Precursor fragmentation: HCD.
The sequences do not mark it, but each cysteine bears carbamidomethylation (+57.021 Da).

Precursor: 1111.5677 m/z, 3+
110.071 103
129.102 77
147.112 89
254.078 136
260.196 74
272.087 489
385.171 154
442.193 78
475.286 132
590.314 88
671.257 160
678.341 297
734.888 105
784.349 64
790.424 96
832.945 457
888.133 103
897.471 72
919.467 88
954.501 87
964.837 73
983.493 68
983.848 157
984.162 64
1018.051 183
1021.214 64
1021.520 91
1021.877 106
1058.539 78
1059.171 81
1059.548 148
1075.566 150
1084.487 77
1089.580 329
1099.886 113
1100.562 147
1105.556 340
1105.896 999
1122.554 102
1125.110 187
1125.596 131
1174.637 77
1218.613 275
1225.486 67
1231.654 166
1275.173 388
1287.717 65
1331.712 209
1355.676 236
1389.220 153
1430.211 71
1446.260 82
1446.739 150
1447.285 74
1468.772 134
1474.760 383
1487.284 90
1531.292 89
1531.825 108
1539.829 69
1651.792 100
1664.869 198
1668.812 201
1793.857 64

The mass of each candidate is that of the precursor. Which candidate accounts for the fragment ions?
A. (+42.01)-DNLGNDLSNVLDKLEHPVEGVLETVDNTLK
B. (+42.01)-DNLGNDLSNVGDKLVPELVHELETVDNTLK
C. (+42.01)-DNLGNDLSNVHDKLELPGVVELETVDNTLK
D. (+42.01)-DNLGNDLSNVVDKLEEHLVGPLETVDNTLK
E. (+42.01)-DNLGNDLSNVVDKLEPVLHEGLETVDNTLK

Which one? E, (+42.01)-DNLGNDLSNVVDKLEPVLHEGLETVDNTLK. The b and y ions that match come to 21 for A, 21 for B, 21 for C, 27 for D and 34 for E.

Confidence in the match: 0.99
Matched peaks: 110.071 Imm-H; 129.102 y1-H2O; 147.112 y1; 254.078 b2-H2O; 260.196 y2; 272.087 b2; 385.171 b3; 442.193 b4; 475.286 y4; 590.314 y5; 671.257 b6; 678.341 y12²⁺; 734.888 y13²⁺; 784.349 b7; 790.424 y7; 832.945 y15²⁺; 897.471 y16²⁺; 919.467 y8; 1018.051 y18²⁺; 1075.566 y19²⁺; 1084.487 b10; 1089.580 y10; 1105.556 p-H2O³⁺; 1105.896 p-NH3³⁺; 1122.554 b20²⁺; 1125.110 y20²⁺; 1174.637 y21²⁺; 1218.613 y11; 1231.654 y22²⁺; 1275.173 y23²⁺; 1331.712 y24²⁺; 1355.676 y12; 1389.220 y25²⁺; 1446.260 y26²⁺; 1468.772 y13; 1474.760 y27²⁺; 1531.292 y28²⁺; 1651.792 b15-NH3; 1664.869 y15; 1668.812 b15